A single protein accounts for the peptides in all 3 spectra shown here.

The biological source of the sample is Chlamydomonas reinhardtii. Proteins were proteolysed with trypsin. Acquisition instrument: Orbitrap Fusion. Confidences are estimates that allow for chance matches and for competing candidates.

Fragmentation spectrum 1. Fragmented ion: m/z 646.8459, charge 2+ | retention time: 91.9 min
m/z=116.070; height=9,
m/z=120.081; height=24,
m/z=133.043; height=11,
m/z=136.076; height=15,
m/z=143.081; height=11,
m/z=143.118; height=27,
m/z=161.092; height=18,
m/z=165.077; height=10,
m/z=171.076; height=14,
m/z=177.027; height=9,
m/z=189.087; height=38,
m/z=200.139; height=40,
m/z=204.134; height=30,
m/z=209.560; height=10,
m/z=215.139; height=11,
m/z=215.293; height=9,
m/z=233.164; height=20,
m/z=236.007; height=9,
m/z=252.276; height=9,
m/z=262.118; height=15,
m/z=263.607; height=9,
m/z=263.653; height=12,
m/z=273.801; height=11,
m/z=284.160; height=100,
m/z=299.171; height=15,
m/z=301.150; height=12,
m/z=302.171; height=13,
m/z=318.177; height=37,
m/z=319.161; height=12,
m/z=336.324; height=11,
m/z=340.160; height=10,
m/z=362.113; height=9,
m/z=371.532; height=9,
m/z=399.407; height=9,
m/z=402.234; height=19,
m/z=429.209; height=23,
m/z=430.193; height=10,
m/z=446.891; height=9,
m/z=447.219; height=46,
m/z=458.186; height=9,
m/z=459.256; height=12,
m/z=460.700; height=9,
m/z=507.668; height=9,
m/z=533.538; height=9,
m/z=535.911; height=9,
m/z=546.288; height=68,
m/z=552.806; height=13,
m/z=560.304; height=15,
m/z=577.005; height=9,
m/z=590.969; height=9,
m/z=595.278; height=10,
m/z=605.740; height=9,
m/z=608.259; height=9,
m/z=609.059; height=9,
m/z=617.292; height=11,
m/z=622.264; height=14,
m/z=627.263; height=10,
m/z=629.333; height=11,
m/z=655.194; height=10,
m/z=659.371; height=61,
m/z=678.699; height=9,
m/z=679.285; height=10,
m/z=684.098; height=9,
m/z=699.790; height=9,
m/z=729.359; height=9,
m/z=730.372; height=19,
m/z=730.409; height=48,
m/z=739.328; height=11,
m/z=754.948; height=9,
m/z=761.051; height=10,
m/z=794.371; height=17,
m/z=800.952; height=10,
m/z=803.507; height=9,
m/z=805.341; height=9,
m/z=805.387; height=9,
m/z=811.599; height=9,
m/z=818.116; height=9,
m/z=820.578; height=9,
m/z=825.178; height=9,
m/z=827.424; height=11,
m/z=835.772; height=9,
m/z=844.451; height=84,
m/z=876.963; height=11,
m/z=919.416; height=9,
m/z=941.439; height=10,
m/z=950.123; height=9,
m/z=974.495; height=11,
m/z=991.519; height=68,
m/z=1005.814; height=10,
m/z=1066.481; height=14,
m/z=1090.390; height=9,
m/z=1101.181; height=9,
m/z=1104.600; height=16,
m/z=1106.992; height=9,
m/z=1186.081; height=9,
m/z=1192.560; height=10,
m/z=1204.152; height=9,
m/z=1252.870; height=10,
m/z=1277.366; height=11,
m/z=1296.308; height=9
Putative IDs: {"STLFNALVENGK": 0.99}
Marked peaks: imm F 120.081, a2 161.092, b2-H2O 171.076, b2 189.087, y2 204.134, internal-TL 215.139, internal-FN 262.118, b3-H2O 284.160, internal-NAL 299.171, y3-NH3 301.150, b3 302.171, y3 318.177, y4-H2O 429.209, y4-NH3 430.193, y4 447.219, y5 546.288, y10^2+ 552.806, b6-NH3 617.292, y6 659.371, b7-NH3 730.372, y7 730.409, y8-NH3 827.424, y8 844.451, y9-NH3 974.495, y9 991.519, y10 1104.600

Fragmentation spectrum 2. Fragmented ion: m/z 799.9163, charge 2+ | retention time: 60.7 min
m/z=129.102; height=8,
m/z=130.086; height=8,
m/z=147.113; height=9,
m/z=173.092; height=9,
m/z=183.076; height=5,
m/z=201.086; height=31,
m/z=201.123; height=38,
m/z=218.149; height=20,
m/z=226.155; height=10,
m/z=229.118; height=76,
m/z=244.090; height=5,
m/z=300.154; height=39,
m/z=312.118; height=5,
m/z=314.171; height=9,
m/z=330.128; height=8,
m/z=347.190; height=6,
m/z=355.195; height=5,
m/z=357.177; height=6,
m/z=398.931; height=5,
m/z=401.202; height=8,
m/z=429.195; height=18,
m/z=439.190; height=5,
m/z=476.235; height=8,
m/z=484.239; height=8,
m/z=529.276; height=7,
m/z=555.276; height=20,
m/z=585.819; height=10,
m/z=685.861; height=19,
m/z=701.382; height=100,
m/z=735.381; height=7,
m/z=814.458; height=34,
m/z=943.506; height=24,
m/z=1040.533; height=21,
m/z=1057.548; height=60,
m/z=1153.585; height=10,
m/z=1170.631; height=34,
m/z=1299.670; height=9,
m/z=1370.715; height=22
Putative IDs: {"VEAELNELPKEEAK": 0.99}
Marked peaks: y1-H2O 129.102, y1-NH3 130.086, y1 147.113, internal-EA-CO 173.092, internal-EA-H2O 183.076, internal-EA 201.086, a2 201.123, y2 218.149, internal-PK 226.155, b2 229.118, internal-NE 244.090, b3 300.154, internal-EAE-H2O 312.118, internal-AEL 314.171, internal-EAE 330.128, y3 347.190, internal-PKE 355.195, internal-ELN 357.177, a4 401.202, b4 429.195, y4 476.235, internal-PKEE 484.239, y9^2+ 529.276, internal-PKEEA 555.276, y10^2+ 585.819, y12^2+ 685.861, y6 701.382, y7 814.458, y8 943.506, y9-NH3 1040.533, y9 1057.548, y10 1170.631, y11 1299.670, y12 1370.715

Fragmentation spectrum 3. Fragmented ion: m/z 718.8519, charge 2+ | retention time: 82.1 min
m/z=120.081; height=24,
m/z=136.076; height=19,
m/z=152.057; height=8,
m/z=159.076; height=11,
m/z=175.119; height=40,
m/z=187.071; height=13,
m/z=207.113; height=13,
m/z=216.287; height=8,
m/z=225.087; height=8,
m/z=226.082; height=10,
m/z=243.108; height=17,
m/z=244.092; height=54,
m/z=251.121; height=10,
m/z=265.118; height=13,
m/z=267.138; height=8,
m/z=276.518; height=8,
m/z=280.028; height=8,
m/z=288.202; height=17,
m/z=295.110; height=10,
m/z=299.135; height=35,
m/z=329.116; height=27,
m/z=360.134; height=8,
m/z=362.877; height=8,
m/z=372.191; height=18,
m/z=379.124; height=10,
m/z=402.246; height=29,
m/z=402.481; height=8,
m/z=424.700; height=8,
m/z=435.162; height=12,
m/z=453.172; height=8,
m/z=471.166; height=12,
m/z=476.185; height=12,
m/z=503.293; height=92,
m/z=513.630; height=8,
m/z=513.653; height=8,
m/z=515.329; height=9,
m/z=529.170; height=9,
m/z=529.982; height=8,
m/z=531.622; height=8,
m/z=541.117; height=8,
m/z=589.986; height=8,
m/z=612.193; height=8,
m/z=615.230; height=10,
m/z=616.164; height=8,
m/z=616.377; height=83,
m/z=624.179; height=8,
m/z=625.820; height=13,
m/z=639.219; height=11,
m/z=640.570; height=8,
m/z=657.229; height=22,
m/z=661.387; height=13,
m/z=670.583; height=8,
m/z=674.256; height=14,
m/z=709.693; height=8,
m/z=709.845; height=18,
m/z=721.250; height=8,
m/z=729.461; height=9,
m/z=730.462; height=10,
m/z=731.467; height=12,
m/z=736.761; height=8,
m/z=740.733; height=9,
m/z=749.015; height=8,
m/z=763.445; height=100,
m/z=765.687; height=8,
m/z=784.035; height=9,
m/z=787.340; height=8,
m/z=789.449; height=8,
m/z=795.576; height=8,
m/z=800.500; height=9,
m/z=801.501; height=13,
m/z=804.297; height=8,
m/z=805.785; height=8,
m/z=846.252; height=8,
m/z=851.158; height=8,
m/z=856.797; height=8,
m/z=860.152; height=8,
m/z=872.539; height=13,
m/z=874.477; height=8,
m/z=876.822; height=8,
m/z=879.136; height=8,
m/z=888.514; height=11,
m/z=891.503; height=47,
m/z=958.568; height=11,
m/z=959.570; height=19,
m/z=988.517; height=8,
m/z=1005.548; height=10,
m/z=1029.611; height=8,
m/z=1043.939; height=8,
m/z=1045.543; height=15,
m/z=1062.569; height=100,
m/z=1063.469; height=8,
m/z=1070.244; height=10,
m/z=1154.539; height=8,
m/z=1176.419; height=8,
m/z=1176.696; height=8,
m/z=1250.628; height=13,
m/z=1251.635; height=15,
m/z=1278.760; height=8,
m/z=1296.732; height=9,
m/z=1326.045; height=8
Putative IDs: {"GEGMGNQFLTNIR": 0.99}
Marked peaks: imm F 120.081, a2 159.076, y1 175.119, b2 187.071, b3-H2O 226.082, internal-NQ 243.108, b3 244.092, y2 288.202, internal-GMGN 360.134, y3 402.246, y4 503.293, b6-NH3 529.170, y5 616.377, y11^2+ 625.820, b7-NH3 657.229, b7 674.256, precursor-H2O^2+ 709.845, y6 763.445, b8-NH3 804.297, y7-NH3 874.477, y7 891.503, y8-NH3 988.517, y8 1005.548, y9-NH3 1045.543, y9 1062.569, y11 1250.628, y11 iso1 1251.635

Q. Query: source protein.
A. Obg-like ATPase 1 (CHLRE_13g562150v5, A0A2K3CYZ7).

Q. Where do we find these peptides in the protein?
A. STLFNALVENGK (49-60), GEGMGNQFLTNIR (117-129), VEAELNELPKEEAK (280-293).

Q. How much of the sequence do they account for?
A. Residue count: 39 covered of 403 total (10%).